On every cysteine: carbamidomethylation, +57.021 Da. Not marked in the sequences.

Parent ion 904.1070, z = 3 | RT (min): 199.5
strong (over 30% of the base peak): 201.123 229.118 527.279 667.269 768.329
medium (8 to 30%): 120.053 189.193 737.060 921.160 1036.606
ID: DILNAVAEMSVMDVVELITMMEEK
Match probability: 60%
Competing matches: none close
Neutral mass: 2709.299 Da
Peaks accounted for: 201.123 [a2] | 229.118 [b2] | 667.269 [y5] | 768.329 [y6] | 527.279 [b5]

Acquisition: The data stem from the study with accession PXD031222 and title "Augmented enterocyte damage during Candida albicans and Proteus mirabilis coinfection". Organisms in this study: Candida albicans and Proteus mirabilis HI4320. Sample conditions: strain: HI4320; medium: KBM cell culture medium; treatment: none (unconditioned medium); time: 5 h. Digestion protease: trypsin. Instrument used: Q Exactive HF.